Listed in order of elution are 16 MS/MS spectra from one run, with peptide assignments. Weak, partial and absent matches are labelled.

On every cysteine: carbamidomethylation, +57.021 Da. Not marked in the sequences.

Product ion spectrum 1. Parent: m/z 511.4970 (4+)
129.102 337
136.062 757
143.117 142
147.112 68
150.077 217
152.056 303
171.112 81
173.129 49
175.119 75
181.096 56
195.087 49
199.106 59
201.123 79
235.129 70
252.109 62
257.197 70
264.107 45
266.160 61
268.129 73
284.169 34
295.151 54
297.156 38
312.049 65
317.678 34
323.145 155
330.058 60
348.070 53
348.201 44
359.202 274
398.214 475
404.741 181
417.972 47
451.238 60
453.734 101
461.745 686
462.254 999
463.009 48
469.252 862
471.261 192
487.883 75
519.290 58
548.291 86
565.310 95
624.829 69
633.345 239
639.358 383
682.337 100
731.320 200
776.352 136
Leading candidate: KKS(+79.97)S(+79.97)SEAKPTSLGLAGGHK - less likely, 25%; else KKS(+79.97)SS(+79.97)EAKPTSLGLAGGHK - less likely, 25%; else KKSS(+79.97)S(+79.97)EAKPTSLGLAGGHK - less likely, 20%; else anything else - less likely, 30%
Positional isomers that this scan does not fully resolve.
Ions assigned (best match): b2^2 = 129.102, int(LG-CO) = 143.117, y1 = 147.112, int(LG) = 171.112, int(SL-CO) = 173.129, int(PT-H2O) = 181.096, int(GH) = 195.087, int(PT) = 199.106, int(SL) = 201.123, y5^2 = 235.129, int(GGH) = 252.109, b2 = 257.197, y2-H2O = 266.160, y2 = 284.169, int(AGGH) = 323.145, y4 = 398.214, y10-NH3^2 = 462.254, y5 = 469.252, b13^3 = 487.883, y11^2 = 519.290, y6-NH3 = 565.310, y7 = 639.358, b13-H3PO4^2 = 682.337, b13^2 = 731.320

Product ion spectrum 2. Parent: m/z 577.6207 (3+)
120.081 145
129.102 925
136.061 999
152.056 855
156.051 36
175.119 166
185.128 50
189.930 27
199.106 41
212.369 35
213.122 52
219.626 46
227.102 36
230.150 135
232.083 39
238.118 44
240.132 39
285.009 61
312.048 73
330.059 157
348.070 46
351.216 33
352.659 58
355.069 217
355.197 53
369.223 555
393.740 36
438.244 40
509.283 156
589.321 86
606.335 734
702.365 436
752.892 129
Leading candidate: KTPEKLDNTPAS(+79.97)PPR - almost certain, 99%
Ions assigned: y1 = 175.119, b2-NH3 = 213.122, y4-H3PO4^2 = 219.626, b2 = 230.150, y3-H2O = 351.216, y6^2 = 352.659, int(PEK) = 355.197, y3 = 369.223, y4-H3PO4 = 438.244, y5-H3PO4 = 509.283, b11-H2O^2 = 589.321, y6-H3PO4 = 606.335, y13-H3PO4^2 = 702.365, y14-H3PO4^2 = 752.892

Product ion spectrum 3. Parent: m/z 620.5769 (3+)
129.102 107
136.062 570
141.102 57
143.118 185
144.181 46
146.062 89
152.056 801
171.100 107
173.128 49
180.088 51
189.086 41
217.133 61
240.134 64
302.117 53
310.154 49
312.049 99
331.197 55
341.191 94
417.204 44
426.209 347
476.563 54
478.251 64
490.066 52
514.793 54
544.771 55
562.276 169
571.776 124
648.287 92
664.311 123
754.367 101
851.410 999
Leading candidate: MS(+79.97)TS(+79.97)QNSIPFEHHGK - less likely, 25%; else MS(+79.97)TSQNS(+79.97)IPFEHHGK - less likely, 20%; else MST(+79.97)S(+79.97)QNSIPFEHHGK - less likely, 10%; else MSTS(+79.97)QNS(+79.97)IPFEHHGK - less likely, 10%; else anything else - less likely, 35%
Positional isomers that this scan does not fully resolve.
Ions assigned (best match): y1-H2O = 129.102, y3^2 = 171.100, b3-H3PO4 = 302.117, y3 = 341.191, y7-H2O^2 = 417.204, y7^2 = 426.209, y4 = 478.251, int(PFEHH) = 648.287, y6 = 754.367, y7 = 851.410

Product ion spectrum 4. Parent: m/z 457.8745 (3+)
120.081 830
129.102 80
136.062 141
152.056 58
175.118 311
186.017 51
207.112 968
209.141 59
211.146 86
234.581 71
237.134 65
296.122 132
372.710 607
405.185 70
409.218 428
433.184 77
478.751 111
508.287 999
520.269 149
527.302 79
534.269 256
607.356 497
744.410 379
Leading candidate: SFT(+79.97)PDHVVYAR - almost certain, 98%
Ions assigned: imm. F = 120.081, y1 = 175.118, a2 = 207.112, int(HV-CO) = 209.141, int(HV) = 237.134, y6^2 = 372.710, y3 = 409.218, y8^2 = 478.751, y4 = 508.287, y9-H3PO4^2 = 520.269, y5 = 607.356, y6 = 744.410

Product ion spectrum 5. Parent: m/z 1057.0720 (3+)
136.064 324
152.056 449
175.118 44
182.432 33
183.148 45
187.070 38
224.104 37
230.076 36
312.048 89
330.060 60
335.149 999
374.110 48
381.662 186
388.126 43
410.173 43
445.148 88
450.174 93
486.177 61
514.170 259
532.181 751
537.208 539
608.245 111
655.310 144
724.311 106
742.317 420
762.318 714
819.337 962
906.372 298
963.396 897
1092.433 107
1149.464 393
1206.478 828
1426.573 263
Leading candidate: SASCGS(+79.97)PLSGGAEEASGGTGYGGEGSGPGASDCR - about even, 50%; else SAS(+79.97)CGSPLSGGAEEASGGTGYGGEGSGPGASDCR - less likely, 15%; else S(+79.97)ASCGSPLSGGAEEASGGTGYGGEGSGPGASDCR - less likely, 10%; else SASCGSPLSGGAEEAS(+79.97)GGTGYGGEGSGPGASDCR - less likely, 5%; else anything else - less likely, 20%
Positional isomers that this scan does not fully resolve.
Ions assigned (best match): y1 = 175.118, int(GE) = 187.070, y2 = 335.149, y7^2 = 381.662, b4-H2O = 388.126, y8^2 = 410.173, b5-H2O = 445.148, y3 = 450.174, b6-H3PO4 = 532.181, y4 = 537.208, y5 = 608.245, b8-H3PO4 = 742.317, y7 = 762.318, y8 = 819.337, y9 = 906.372, y10 = 963.396, y11 = 1092.433, y12 = 1149.464, y13 = 1206.478, y15 = 1426.573

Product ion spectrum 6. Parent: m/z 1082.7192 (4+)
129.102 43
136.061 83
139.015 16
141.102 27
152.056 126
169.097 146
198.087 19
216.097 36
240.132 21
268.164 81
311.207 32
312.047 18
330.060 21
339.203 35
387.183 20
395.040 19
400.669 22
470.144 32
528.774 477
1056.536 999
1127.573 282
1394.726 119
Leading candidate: VKLDDDS(+79.97)DDDEESKEGQESSSSAANTNPAVAPPCVVVEEK - less likely, 15%; else VKLDDDSDDDEESKEGQESSSS(+79.97)AANTNPAVAPPCVVVEEK - less likely, 10%; else VKLDDDSDDDEESKEGQES(+79.97)SSSAANTNPAVAPPCVVVEEK - less likely, 10%; else VKLDDDSDDDEESKEGQESSS(+79.97)SAANTNPAVAPPCVVVEEK - less likely, 10%; else anything else - about even, 55%
Positional isomers that this scan does not fully resolve.
Ions assigned (best match): y1-H2O = 129.102, int(PA-CO) = 141.102, int(PA) = 169.097, int(NT-H2O) = 198.087, int(NT) = 216.097, int(PAV) = 268.164, int(PAVA) = 339.203, y3-H2O = 387.183, y9^2 = 528.774, y9 = 1056.536, y10 = 1127.573, y13 = 1394.726

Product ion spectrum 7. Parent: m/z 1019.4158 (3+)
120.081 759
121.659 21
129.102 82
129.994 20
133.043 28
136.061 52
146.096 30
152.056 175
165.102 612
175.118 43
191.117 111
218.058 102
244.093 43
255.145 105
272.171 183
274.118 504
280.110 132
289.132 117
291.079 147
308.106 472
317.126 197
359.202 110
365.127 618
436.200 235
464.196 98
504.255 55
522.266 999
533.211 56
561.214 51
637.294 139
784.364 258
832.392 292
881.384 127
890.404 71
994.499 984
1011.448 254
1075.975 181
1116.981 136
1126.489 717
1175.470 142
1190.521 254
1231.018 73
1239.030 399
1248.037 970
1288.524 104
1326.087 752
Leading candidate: FCGVNETENEDNTNRDS(+79.97)PIFDYSPR - highly likely, 85%; else FCGVNETENEDNT(+79.97)NRDSPIFDYSPR - less likely, 10%
Positional isomers that this scan does not fully resolve.
Ions assigned (best match): imm. F = 120.081, imm. C(cam) = 133.043, y1 = 175.118, int(CG) = 218.058, int(NE) = 244.093, y2-NH3 = 255.145, y2 = 272.171, a2 = 280.110, b2 = 308.106, int(CGV) = 317.126, y3 = 359.202, b3 = 365.127, a4 = 436.200, b4 = 464.196, y4-H2O = 504.255, y4 = 522.266, b5-NH3 = 561.214, y5 = 637.294, y6 = 784.364, y14-H3PO4^2 = 832.392, y14^2 = 881.384, y8 = 994.499, y17-H3PO4^2 = 1011.448, y18-H3PO4^2 = 1075.975, y19-H3PO4^2 = 1126.489, y19^2 = 1175.470, y21-H3PO4^2 = 1248.037, y21-NH3^2 = 1288.524, y23-H3PO4^2 = 1326.087

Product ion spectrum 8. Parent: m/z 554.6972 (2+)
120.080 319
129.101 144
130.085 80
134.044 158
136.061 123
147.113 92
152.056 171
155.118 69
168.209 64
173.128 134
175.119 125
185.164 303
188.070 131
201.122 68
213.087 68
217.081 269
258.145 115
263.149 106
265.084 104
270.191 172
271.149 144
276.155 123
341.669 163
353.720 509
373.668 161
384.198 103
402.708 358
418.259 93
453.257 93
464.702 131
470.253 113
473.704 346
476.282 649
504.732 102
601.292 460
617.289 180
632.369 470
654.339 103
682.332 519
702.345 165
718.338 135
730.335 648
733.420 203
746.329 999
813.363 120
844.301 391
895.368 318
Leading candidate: RLMS(+79.97)M(+15.99)EMD - highly likely, 90%; else RLM(+15.99)S(+79.97)MEMD - less likely, 5%
Positional isomers that this scan does not fully resolve.
Ions assigned (best match): y1 = 134.044, y2 = 265.084, b2 = 270.191, b6-H3PO4^2 = 373.668, b4-H3PO4 = 470.253, b5-H3PO4 = 617.289, b6-H3PO4 = 746.329, b6 = 844.301

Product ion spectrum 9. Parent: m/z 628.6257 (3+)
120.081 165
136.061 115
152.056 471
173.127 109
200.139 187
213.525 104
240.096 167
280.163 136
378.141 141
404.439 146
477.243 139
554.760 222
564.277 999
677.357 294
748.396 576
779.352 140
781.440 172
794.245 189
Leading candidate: WGPGSS(+79.97)VGSLQALSSSQR - less likely, 25%; else WGPGSSVGS(+79.97)LQALSSSQR - less likely, 20%; else WGPGS(+79.97)SVGSLQALSSSQR - less likely, 15%; else anything else - about even, 40%
Positional isomers that this scan does not fully resolve.
Ions assigned (best match): y4 = 477.243, y5 = 564.277, y6 = 677.357, y7 = 748.396

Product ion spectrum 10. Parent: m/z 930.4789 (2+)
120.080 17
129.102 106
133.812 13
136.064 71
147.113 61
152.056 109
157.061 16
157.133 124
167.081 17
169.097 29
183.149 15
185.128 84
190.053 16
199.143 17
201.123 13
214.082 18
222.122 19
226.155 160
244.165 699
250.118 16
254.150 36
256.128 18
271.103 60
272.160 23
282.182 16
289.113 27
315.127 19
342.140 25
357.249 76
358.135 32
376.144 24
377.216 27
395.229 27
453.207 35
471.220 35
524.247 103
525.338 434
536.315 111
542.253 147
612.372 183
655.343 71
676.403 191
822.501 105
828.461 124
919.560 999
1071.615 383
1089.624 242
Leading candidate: ALSSGGSITS(+79.97)PPLSPALPK - highly likely, 85%; else ALSSGGSIT(+79.97)SPPLSPALPK - less likely, 15%
Positional isomers that this scan does not fully resolve.
Ions assigned (best match): y1-H2O = 129.102, y1 = 147.113, a2 = 157.133, int(PA) = 169.097, b2 = 185.128, int(LS) = 201.123, y2-H2O = 226.155, y2 = 244.165, b3-H2O = 254.150, int(SPA) = 256.128, b3 = 272.160, int(PAL) = 282.182, int(SSGG) = 289.113, y3 = 357.249, int(PPLS) = 395.229, y5 = 525.338, b7-H2O = 542.253, y6 = 612.372, b8-H2O = 655.343, y8 = 822.501, y9 = 919.560, y11-H3PO4 = 1089.624

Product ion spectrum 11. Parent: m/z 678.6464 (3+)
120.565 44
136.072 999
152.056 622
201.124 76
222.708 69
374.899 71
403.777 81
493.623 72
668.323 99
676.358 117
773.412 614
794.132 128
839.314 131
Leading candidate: LSCS(+79.97)ELSLYQPLQNSSK - less likely, 20%; else LSCSELS(+79.97)LYQPLQNSSK - less likely, 20%; else LSCSELSLY(+79.97)QPLQNSSK - less likely, 10%; else anything else - about even, 50%
Positional isomers that this scan does not fully resolve.
Ions assigned (best match): b2 = 201.124, y6 = 676.358, y7 = 773.412, b7-H2O = 839.314

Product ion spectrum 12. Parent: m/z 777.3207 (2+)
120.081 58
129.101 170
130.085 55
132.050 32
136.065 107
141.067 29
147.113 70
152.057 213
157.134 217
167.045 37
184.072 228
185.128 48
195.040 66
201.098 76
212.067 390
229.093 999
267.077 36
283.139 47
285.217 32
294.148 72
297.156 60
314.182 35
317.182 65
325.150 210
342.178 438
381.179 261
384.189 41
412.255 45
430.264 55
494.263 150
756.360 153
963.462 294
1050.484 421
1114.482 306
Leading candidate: NNLSAS(+79.97)MFDLSM(+15.99)K - more likely than not, 75%; else NNLS(+79.97)ASMFDLSM(+15.99)K - less likely, 25%
Positional isomers that this scan does not fully resolve.
Ions assigned (best match): imm. F = 120.081, y1-H2O = 129.101, y1-NH3 = 130.085, y1 = 147.113, a2 = 201.098, b2-NH3 = 212.067, b2 = 229.093, y2 = 294.148, a3 = 314.182, y3-CH4SO = 317.182, b3-NH3 = 325.150, b3 = 342.178, y3 = 381.179, y4-CH4SO = 430.264, y4 = 494.263, y6 = 756.360, y10-H3PO4 = 1114.482

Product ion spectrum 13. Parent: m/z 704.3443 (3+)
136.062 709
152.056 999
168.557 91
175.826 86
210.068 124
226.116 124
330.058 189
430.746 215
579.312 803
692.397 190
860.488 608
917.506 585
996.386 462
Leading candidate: S(+79.97)HSTGFIEGVVGPALPSTFK - about even, 60%; else SHS(+79.97)TGFIEGVVGPALPSTFK - less likely, 20%; else SHST(+79.97)GFIEGVVGPALPSTFK - less likely, 10%
Positional isomers that this scan does not fully resolve.
Ions assigned (best match): int(GPA) = 226.116, y8^2 = 430.746, y5 = 579.312, y6 = 692.397, y8 = 860.488, y9 = 917.506, b9 = 996.386

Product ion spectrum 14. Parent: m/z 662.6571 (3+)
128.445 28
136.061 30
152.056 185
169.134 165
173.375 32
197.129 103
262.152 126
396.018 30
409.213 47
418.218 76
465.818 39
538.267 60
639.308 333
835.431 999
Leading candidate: LATQS(+79.97)NEITIPVTFESR - about even, 40%; else LATQSNEIT(+79.97)IPVTFESR - less likely, 30%; else LAT(+79.97)QSNEITIPVTFESR - less likely, 20%
Positional isomers that this scan does not fully resolve.
Ions assigned (best match): int(PV-CO) = 169.134, int(PV) = 197.129, y2 = 262.152, y7-H2O^2 = 409.213, y7^2 = 418.218, y4 = 538.267, y5 = 639.308, y7 = 835.431

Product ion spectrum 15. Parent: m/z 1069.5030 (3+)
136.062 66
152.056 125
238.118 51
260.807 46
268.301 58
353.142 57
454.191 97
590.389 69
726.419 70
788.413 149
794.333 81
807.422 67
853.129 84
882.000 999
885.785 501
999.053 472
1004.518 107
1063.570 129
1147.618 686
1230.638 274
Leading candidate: T(+79.97)PDSAPPS(+79.97)PAEAYPITPASVSARPPVAFPR - about even, 45%; else TPDS(+79.97)APPS(+79.97)PAEAYPITPASVSARPPVAFPR - less likely, 15%; else anything else - about even, 40%
Positional isomers that this scan does not fully resolve.
Ions assigned (best match): b5-H3PO4 = 454.191, y17^2 = 882.000, y19^2 = 999.053, y20^2 = 1063.570, y22^2 = 1147.618

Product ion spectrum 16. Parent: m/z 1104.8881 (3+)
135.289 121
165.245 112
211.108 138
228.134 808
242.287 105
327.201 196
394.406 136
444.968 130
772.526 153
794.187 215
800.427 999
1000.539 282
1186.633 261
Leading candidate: VQVLDTNDLRPLFS(+79.97)PTSYSVSLPENTAIR - about even, 40%; else VQVLDTNDLRPLFSPTS(+79.97)YSVSLPENTAIR - less likely, 5%; else VQVLDT(+79.97)NDLRPLFSPTSYSVSLPENTAIR - less likely, 5%; else VQVLDTNDLRPLFSPT(+79.97)SYSVSLPENTAIR - less likely, 5%; else anything else - about even, 45%
Positional isomers that this scan does not fully resolve.
Ions assigned (best match): b2-NH3 = 211.108, b2 = 228.134, b3 = 327.201, y7 = 800.427, y9 = 1000.539, y11 = 1186.633

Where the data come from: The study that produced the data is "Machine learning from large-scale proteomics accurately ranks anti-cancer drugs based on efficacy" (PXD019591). This one is from Homo sapiens. Experimental condition: material: cancer cell line. The digesting enzyme was trypsin. Analysis was carried out on Q Exactive Plus.